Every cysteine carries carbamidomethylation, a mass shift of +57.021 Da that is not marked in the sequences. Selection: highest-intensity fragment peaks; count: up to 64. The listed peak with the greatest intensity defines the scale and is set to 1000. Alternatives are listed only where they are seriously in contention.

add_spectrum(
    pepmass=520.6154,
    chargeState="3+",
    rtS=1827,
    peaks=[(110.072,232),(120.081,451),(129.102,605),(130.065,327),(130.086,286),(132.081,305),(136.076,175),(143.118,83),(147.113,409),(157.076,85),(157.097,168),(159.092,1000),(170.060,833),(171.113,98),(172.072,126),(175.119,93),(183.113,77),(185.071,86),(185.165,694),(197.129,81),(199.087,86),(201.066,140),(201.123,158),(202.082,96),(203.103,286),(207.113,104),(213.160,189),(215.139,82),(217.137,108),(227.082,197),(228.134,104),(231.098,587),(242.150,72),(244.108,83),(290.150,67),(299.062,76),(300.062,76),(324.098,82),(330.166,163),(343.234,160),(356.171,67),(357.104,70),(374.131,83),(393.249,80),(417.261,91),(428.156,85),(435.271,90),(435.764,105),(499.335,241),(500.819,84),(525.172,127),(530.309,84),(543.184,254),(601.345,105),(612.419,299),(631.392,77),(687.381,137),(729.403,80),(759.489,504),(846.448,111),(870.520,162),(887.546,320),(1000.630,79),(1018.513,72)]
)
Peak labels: [(147.113, "y1"), (343.234, "y3"), (499.335, "y4"), (612.419, "y5"), (759.489, "y6"), (887.546, "y7"), (1000.630, "y8"), (500.819, "y8^2"), (687.381, "y12^2"), (244.108, "b2"), (129.102, "y1-H2O"), (130.086, "y1-NH3"), (870.520, "y7-NH3"), (435.764, "y7-NH3^2"), (428.156, "b4-NH3"), (543.184, "b5-NH3"), (374.131, "int. GNSD"), (417.261, "int. FIR"), (120.081, "Imm-F"), (159.092, "Imm-W")]
Proposed sequence: WGNSDIQFIRPVK 99%
Mods: none
Monoisotopic mass: 1558.8256 Da
Error: -0.8 ppm
Share of listed intensity explained: 43%

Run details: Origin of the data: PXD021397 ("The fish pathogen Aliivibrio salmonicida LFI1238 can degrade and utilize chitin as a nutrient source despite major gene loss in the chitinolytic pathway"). Species of origin: Aliivibrio salmonicida LFI1238. Experimental condition: strain: LFI1238; medium: minimal medium with 1% beta-chitin as sole carbon source; time: mid-exponential phase. Enzyme: trypsin. MS/MS on Q Exactive, fragmentation by HCD.